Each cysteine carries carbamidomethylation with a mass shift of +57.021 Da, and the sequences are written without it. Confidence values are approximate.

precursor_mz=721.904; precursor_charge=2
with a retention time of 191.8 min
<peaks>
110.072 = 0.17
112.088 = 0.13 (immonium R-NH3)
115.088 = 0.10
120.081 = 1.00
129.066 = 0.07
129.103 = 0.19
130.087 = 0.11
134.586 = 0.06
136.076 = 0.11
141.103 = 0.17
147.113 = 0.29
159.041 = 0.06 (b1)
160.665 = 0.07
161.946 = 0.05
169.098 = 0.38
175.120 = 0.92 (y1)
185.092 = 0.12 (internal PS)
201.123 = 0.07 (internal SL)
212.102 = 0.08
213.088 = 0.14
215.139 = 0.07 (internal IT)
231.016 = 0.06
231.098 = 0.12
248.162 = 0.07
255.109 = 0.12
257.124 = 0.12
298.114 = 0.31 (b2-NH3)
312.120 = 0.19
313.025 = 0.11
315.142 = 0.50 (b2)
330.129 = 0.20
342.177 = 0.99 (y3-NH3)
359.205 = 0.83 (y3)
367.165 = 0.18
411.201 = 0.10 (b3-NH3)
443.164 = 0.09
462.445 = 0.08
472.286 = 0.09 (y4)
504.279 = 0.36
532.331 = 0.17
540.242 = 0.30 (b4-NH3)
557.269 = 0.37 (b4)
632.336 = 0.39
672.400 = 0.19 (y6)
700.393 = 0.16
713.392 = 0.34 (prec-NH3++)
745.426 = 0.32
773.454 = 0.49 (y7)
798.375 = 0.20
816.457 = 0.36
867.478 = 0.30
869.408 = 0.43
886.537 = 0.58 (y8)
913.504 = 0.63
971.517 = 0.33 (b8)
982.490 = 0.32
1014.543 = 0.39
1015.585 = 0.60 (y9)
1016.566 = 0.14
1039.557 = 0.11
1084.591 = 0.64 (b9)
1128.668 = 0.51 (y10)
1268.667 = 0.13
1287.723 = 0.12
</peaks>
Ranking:
* [Carbamyl]-DRIEITSLLPSR (confidence 99%)
PTMs: carbamylation on the N-terminus | Bonds covered: 9 of 11 | Protein match: Nucleoporin Nup43 (NUP43, Q8NFH3) | Residues: 338-349 | Taxon: Homo sapiens | Precursor neutral mass: 1441.793 Da | Residues the ladder does not order: S7-L8, P10-S11

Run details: Sample source (organism): Homo sapiens. The proteins underwent trypsin digestion. Tandem mass spectra were obtained by HCD.